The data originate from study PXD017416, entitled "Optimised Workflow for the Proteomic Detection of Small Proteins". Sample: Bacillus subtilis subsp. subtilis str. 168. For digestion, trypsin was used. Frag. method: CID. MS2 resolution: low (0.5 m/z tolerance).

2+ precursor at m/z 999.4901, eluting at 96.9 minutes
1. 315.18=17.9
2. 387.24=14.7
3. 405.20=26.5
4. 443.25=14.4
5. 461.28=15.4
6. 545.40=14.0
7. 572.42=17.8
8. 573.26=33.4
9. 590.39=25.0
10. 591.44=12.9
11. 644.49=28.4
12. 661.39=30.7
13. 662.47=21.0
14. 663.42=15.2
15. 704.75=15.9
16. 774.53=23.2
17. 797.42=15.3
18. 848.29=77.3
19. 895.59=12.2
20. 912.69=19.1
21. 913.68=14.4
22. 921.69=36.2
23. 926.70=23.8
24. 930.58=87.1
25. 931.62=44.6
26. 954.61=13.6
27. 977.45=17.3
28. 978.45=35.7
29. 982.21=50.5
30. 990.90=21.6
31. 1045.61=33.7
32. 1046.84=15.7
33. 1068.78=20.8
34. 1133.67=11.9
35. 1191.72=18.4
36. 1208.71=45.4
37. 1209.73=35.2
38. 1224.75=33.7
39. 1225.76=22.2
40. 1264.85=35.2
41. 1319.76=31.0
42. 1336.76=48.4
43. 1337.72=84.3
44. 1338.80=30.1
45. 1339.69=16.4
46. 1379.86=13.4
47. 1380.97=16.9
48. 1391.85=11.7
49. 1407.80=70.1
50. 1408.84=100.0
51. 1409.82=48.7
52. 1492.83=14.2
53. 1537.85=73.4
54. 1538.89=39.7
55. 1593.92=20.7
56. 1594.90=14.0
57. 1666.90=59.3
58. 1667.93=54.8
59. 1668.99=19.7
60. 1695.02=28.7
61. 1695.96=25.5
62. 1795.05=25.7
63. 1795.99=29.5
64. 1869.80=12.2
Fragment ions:
y3-NH3	315.18
b3-H2O	387.24
b3	405.20
y4-H2O	443.25
y4	461.28
y5-H2O	572.42
y5	590.39
b4	591.44
b5-H2O or y6-NH3	644.49
y6	661.39
b5	662.47
y12²⁺	704.75
y7	774.53
y13²⁺	797.42
y14²⁺	848.29
y15-H2O²⁺ or y8-H2O	912.69
y15²⁺	921.69
b15²⁺	926.70
y8	930.58
y8 isotope	931.62
p-H2O²⁺	990.90
y9	1045.61
y10-NH3	1191.72
y10	1208.71
y10 isotope	1209.73
b9	1224.75
b9 isotope	1225.76
b10-H2O or y11-NH3	1319.76
y11	1336.76
b10	1337.72
b10 isotope	1338.80
b11-NH3	1391.85
y12	1407.80
b11	1408.84
b11 isotope	1409.82
b12	1537.85
b12 isotope	1538.89
y13	1593.92
y13 isotope	1594.90
b13	1666.90
b13 isotope	1667.93
y14	1695.02
y14 isotope	1695.96
b14	1795.05
b14 isotope	1795.99
Match: [+57.0215]-VFTWAQYDRIAEEQGK
Estimated confidence: 0.90
Mods: carbamidomethylation on the N-terminus
Chemical formula: C90H132N24O28
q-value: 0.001
Taxon: Bacillus subtilis
Order not fixed by the main ion series: none